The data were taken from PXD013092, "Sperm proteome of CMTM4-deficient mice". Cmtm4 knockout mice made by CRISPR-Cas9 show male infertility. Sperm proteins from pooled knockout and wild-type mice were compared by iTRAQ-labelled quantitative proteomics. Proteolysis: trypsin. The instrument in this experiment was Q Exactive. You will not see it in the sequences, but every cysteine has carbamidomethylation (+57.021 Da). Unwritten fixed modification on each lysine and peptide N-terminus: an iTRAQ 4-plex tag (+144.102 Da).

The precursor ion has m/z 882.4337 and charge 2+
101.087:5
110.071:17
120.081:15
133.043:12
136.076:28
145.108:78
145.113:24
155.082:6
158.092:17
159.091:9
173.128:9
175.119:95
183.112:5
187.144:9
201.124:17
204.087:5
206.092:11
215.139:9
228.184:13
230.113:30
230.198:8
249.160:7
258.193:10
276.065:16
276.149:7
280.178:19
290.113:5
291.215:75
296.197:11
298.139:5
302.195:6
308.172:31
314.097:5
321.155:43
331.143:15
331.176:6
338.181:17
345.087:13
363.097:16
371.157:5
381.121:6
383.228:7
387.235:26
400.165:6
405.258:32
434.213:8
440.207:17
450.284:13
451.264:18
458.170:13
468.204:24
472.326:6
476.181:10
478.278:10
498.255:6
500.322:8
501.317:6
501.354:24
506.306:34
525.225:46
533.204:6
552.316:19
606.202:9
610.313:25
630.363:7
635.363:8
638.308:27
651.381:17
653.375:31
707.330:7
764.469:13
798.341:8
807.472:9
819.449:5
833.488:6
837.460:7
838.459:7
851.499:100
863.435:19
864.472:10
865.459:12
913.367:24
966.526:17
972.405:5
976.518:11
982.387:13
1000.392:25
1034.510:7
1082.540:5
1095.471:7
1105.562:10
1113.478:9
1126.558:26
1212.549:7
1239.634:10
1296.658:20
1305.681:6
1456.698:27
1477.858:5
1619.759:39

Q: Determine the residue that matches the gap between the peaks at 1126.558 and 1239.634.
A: Subtraction gives 113.076, which matches the residue mass of leucine or isoleucine (L/I) (113.084).

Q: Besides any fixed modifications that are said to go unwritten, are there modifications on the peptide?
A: No modification to report.

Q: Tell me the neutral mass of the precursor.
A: 1762.853 Da, which is the difference m/z − 1.00728 multiplied by 2.

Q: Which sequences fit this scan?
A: YCGLCDSIVTIYR
Probability correct: 0.99
Alternative assignments: n/a

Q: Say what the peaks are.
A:
851.50: y7
175.12: y1
145.11: intact tag
525.23: b3
321.16: y2-NH3
308.17: b1
136.08: imm. Y
1456.70: y12
638.31: b4
1126.56: y9
1000.39: b7
610.31: a4
913.37: b6
468.20: b2
1296.66: y11
280.18: a1
552.32: y4
451.26: y3
966.53: y8
338.18: y2
651.38: y5
440.21: a2
201.12: int(SI)
158.09: y1-NH3
276.07: int(CD)
363.10: int(CDS)
331.14: int(CGL)
982.39: b7-H2O
345.09: int(CDS-H2O)
764.47: y6
133.04: imm. C(cam)
476.18: int(LCDS)
1239.63: y10
187.14: int(TI-CO)
173.13: int(SI-CO)
215.14: int(TI)
1113.48: b8
798.34: b5
1095.47: b8-H2O
1212.55: b9
833.49: y7-H2O
972.41: a7
183.11: int(SI-H2O)

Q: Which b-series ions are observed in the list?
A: b1, b2, b3, b4, b5, b6, b7, b8 and b9.